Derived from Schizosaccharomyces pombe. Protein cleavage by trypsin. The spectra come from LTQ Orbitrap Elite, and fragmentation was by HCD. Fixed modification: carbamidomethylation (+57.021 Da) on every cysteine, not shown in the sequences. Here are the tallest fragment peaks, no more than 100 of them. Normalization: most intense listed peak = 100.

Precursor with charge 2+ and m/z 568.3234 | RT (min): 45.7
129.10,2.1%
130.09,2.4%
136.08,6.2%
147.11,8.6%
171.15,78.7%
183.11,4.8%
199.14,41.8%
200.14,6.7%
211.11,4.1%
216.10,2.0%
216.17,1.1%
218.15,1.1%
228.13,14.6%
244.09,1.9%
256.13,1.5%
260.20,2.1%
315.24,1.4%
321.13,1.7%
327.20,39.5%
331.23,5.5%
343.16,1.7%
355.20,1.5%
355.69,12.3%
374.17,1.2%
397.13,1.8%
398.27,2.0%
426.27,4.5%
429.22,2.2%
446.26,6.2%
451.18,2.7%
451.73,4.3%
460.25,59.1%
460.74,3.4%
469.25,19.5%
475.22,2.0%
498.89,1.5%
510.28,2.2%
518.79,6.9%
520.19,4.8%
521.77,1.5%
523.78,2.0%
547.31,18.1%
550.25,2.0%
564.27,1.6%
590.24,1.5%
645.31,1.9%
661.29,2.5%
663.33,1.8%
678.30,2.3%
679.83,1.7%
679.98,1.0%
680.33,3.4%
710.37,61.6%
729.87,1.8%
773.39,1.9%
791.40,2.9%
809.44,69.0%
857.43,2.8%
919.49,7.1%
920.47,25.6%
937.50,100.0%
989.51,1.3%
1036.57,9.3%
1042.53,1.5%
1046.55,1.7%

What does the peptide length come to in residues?
10 residues long.

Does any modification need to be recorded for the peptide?
The answer is no.

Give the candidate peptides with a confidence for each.
* VVQVYTDAIK: 99%

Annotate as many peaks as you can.
129.10 y1-H2O, 130.09 y1-NH3, 136.08 Y immonium, 147.11 y1, 171.15 a2, 199.14 b2, 200.14 int(VQ-CO), 228.13 int(VQ), 260.20 y2, 327.20 b3, 331.23 y3, 355.69 y6++, 398.27 a4, 426.27 b4, 446.26 y4, 451.18 int(YTDA), 460.25 y8-H2O++, 460.74 y8-NH3++, 469.25 y8++, 510.28 y9-NH3++, 518.79 y9++, 547.31 y5, 710.37 y6, 809.44 y7, 919.49 y8-H2O, 920.47 y8-NH3, 937.50 y8, 1036.57 y9

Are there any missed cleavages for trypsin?
None were missed.

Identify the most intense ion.
m/z 937.50 is identified as y8, representing the last 8 residues (QVYTDAIK), charge 1+.

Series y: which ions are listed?
y1, y2, y3, y4, y5, y6, y7, y8 and y9.